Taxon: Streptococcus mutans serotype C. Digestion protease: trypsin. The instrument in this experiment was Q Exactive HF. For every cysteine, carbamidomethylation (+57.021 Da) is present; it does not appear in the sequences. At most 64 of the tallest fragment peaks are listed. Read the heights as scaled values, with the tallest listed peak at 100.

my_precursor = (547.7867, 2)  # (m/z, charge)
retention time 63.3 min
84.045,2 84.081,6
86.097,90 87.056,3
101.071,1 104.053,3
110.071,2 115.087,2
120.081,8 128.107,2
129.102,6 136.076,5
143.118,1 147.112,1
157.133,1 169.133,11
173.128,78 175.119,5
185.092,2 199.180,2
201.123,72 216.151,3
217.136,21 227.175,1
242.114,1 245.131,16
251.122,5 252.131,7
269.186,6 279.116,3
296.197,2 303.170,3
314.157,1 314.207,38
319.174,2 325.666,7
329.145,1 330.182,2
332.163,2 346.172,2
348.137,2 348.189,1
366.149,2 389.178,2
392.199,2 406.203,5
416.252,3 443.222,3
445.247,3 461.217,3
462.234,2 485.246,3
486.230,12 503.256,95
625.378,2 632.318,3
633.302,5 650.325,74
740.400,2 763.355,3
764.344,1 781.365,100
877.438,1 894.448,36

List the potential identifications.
{"SLIMFPSGSR": 0.99}

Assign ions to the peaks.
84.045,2[?] 84.081,6[?]
86.097,90[imm L/I] 87.056,3[?]
101.071,1[?] 104.053,3[imm M]
110.071,2[?] 115.087,2[?]
120.081,8[imm F] 128.107,2[?]
129.102,6[?] 136.076,5[?]
143.118,1[?] 147.112,1[?]
157.133,1[?] 169.133,11[?]
173.128,78[a2] 175.119,5[y1]
185.092,2[PS internal] 199.180,2[LI-CO internal]
201.123,72[b2] 216.151,3[?]
217.136,21[IM-CO internal] 227.175,1[LI internal]
242.114,1[PSG internal] 245.131,16[IM internal]
251.122,5[MF-CO internal] 252.131,7[y5++]
269.186,6[?] 279.116,3[MF internal]
296.197,2[b3-H2O] 303.170,3[?]
314.157,1[?] 314.207,38[b3]
319.174,2[y3] 325.666,7[y6++]
329.145,1[PSGS internal] 330.182,2[?]
332.163,2[?] 346.172,2[?]
348.137,2[?] 348.189,1[?]
366.149,2[?] 389.178,2[y4-NH3]
392.199,2[IMF internal] 406.203,5[y4]
416.252,3[?] 443.222,3[?]
445.247,3[b4] 461.217,3[?]
462.234,2[?] 485.246,3[y5-H2O]
486.230,12[y5-NH3] 503.256,95[y5]
625.378,2[?] 632.318,3[y6-H2O]
633.302,5[y6-NH3] 650.325,74[y6]
740.400,2[?] 763.355,3[y7-H2O]
764.344,1[y7-NH3] 781.365,100[y7]
877.438,1[?] 894.448,36[y8]

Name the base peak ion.
It is y7 at m/z 781.365: the last 7 residues (MFPSGSR), charge 1+.

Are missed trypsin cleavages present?
Missed sites: 0.